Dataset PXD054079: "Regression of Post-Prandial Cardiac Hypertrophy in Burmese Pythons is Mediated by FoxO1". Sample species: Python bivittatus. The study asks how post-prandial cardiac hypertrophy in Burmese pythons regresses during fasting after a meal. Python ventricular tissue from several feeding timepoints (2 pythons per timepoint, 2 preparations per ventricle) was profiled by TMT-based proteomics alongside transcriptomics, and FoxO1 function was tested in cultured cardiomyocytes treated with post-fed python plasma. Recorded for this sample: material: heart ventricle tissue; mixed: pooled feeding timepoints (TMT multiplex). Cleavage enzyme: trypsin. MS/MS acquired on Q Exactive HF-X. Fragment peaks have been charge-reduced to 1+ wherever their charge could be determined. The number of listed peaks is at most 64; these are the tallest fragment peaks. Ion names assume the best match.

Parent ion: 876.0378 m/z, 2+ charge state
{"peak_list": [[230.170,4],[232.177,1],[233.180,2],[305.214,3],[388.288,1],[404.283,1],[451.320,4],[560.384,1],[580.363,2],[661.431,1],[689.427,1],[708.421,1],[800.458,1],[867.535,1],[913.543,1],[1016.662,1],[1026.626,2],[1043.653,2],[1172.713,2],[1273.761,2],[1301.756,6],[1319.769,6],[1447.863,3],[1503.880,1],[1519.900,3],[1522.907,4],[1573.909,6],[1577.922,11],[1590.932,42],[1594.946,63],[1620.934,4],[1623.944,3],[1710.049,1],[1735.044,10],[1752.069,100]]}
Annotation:
451.320 → y1 +K[TMTpro]
580.363 → y2 +E
708.421 → y3 +Q
404.283 → b1 +[TMTpro]-V
560.384 → b2 +R
689.427 → b3 +E
1043.653 → b6 +QLL
800.458 → b4-NH3
913.543 → b5-NH3
1026.626 → b6-NH3
661.431 → a3
305.214 → whole tag
ID: [TMTpro]-VREQLLQEK[TMTpro]
Probability correct: 90%
Modifications: a TMTpro tag on the N-terminus and a TMTpro tag on K9 | Calculated mass: 1750.0598 Da | Matched intensity: 7% | Backbone bonds with an ion: 6 of 8 | Taxon: Python bivittatus | Residues the ladder does not order: Q4-L6